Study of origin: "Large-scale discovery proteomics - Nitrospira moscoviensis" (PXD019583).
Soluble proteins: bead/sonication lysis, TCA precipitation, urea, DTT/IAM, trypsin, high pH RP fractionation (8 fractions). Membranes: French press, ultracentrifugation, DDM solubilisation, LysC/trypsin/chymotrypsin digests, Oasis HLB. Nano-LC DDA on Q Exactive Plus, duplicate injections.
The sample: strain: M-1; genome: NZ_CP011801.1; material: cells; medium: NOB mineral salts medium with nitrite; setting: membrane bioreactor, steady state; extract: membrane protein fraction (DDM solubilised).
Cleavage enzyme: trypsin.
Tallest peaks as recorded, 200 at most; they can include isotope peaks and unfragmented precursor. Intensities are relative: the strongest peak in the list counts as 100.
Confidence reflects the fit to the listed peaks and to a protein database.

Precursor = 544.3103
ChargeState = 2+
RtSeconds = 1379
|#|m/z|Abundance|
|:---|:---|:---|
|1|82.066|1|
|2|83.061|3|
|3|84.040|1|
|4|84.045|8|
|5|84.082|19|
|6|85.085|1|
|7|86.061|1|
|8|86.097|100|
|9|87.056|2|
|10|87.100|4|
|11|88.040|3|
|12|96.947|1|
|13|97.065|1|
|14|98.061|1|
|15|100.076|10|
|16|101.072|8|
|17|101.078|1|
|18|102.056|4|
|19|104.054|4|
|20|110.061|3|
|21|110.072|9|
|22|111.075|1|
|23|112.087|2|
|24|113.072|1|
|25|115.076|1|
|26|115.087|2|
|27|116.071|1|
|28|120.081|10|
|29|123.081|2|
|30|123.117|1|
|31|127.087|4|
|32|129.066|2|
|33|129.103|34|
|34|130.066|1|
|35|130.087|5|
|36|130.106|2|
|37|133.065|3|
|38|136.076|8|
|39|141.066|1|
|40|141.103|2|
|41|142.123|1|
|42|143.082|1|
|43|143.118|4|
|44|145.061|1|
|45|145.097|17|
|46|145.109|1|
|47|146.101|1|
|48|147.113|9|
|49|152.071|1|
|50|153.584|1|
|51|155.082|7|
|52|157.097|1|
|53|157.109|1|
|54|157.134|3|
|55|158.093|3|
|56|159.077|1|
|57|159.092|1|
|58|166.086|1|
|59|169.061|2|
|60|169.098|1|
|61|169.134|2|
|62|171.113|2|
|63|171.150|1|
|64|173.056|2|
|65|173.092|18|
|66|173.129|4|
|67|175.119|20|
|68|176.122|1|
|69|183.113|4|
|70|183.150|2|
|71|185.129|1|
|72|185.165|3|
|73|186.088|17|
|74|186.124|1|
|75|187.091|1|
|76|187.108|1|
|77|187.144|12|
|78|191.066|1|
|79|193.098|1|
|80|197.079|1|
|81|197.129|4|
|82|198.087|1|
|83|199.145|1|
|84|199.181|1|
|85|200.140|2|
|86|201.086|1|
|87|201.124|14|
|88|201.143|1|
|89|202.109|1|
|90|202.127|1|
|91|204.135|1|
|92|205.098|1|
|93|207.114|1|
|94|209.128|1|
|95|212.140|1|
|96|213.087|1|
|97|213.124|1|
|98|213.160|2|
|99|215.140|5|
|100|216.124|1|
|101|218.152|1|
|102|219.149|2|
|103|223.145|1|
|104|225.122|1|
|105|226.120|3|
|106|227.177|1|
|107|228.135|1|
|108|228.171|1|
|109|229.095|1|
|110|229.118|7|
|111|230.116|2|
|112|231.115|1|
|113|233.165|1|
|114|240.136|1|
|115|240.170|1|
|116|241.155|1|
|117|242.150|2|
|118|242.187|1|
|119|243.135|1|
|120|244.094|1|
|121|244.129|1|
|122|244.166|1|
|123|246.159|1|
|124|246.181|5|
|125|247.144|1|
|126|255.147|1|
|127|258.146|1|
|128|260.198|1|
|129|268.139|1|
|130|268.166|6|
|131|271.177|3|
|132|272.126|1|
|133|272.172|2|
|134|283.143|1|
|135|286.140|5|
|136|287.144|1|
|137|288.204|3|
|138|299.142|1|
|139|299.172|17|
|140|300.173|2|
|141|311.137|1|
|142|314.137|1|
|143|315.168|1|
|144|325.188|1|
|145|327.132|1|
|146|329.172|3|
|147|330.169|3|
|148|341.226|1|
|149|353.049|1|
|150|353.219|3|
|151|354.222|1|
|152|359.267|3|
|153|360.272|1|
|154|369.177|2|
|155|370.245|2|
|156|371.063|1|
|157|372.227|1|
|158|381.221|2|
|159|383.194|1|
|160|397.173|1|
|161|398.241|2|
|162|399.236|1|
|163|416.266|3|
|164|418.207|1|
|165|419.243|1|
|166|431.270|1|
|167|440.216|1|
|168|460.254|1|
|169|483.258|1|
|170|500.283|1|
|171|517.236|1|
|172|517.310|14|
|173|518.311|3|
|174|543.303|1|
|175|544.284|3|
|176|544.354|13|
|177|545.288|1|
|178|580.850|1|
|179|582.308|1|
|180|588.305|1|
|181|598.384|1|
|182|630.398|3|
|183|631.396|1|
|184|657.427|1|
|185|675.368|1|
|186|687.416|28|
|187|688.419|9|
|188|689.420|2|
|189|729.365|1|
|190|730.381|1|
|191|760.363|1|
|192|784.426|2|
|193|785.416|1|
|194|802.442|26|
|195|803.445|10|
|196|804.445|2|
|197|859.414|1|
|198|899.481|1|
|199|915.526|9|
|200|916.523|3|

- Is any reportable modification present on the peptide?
  The answer is no.

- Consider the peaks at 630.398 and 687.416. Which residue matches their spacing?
  The residue matching the gap of 57.018 is glycine (G), residue mass 57.021.

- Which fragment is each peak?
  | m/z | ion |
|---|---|
| 84.05 | imm Q-NH3 |
| 86.10 | imm L/I |
| 87.10 | imm L/I M+1 |
| 88.04 | imm D |
| 101.07 | imm Q |
| 112.09 | imm R-NH3 |
| 143.12 | int GL-CO |
| 145.06 | int DG-CO |
| 145.10 | a2+ |
| 146.10 | a2+ M+1 |
| 155.08 | b2-H2O+ |
| 157.11 | y1-H2O+ |
| 158.09 | y1-NH3+ |
| 171.11 | int GL |
| 173.06 | int DG |
| 173.09 | b2+ |
| 175.12 | y1+ |
| 176.12 | y1+ M+1 |
| 187.14 | int TL-CO |
| 197.13 | int TL-H2O |
| 201.12 | int LD-CO |
| 202.13 | int LD-CO M+1 |
| 215.14 | int TL |
| 229.12 | int LD |
| 230.12 | int TQ |
| 242.15 | int QL |
| 268.17 | b3-H2O+ |
| 271.18 | y2-NH3+ |
| 286.14 | int LDG |
| 287.14 | int LDG M+1 |
| 288.20 | y2+ |
| 330.17 | int TLD |
| 383.19 | b4-H2O+ |
| 399.24 | y3-NH3+ |
| 416.27 | y3+ |
| 440.22 | b5-H2O+ |
| 500.28 | y4-NH3+ |
| 517.31 | y4+ |
| 518.31 | y4+ M+1 |
| 630.40 | y5+ |
| 631.40 | y5+ M+1 |
| 687.42 | y6+ |
| 688.42 | y6+ M+1 |
| 689.42 | y6+ M+2 |
| 784.43 | y7-H2O+ |
| 785.42 | y7-NH3+ |
| 802.44 | y7+ |
| 803.45 | y7+ M+1 |
| 804.45 | y7+ M+2 |
| 915.53 | y8+ |
| 916.52 | y8+ M+1 |

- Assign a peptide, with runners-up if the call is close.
  - ATLDGLTQLR (confidence 99%)

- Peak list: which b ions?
  b2.

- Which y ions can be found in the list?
  y1, y2, y3, y4, y5, y6, y7 and y8.